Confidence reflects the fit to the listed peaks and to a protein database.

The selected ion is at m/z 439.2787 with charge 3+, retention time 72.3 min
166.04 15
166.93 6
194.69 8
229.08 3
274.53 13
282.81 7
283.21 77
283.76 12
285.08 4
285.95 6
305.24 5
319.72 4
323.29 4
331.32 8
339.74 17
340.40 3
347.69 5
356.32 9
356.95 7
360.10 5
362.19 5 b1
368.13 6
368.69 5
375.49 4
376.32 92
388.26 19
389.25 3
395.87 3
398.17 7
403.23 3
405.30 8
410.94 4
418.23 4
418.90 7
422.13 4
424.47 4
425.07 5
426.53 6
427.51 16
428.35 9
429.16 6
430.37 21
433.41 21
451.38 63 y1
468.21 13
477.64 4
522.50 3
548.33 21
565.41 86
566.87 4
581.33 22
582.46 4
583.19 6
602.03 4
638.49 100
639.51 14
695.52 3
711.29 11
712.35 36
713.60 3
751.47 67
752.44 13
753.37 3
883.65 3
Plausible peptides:
  (tmtpro)-GGYGLLK(tmtpro), 0.90
PTMs: a TMTpro tag on the N-terminus and a TMTpro tag on K7
Calculated monoisotopic mass: 1314.8157 Da
Error: -1.1 ppm
Share of listed intensity explained: 7%
Bonds covered: 2 of 6
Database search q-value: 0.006
Neutral mass: 1314.814 Da

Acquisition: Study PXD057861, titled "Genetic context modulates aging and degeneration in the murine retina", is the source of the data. The biological source of the sample is Mus musculus. The sample: material: retina; mixed conditions: nine mouse strains at 4, 12 and 18 months, both sexes, plus pooled carrier channel. Cleaved with trypsin. Tandem mass spectra were obtained on Orbitrap Eclipse by means of CID fragmentation. The fragment scans are low resolution (about ±0.5 m/z).